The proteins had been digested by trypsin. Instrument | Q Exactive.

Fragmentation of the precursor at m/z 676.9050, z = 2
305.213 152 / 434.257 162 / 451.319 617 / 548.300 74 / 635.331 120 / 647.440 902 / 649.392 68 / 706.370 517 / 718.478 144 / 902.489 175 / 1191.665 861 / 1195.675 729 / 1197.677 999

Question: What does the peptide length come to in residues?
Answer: Its length is 7 residues.

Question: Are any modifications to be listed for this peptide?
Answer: Yes. Mods: a TMTpro tag on the N-terminus and a TMTpro tag on K7.

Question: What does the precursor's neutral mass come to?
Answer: The value is 1351.795 Da, the product of (m/z − 1.00728) and 2.

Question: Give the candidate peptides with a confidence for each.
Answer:
#1 [TMTpro]-ENSAPVK[TMTpro] (0.99)

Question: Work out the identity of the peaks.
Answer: 647.44 [y(3)+]; 451.32 [y(1)+]; 706.37 [b(4)+]; 902.49 [b(6)+]; 434.26 [b(1)+]; 305.21 [cleaved tag]; 718.48 [y(4)+]; 635.33 [b(3)+]; 548.30 [b(2)+]

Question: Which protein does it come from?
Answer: Peripheral plasma membrane protein CASK (CASK, O14936), residues 153 to 159.

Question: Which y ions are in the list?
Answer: y1, y3 and y4.

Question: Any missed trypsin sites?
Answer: No site was missed.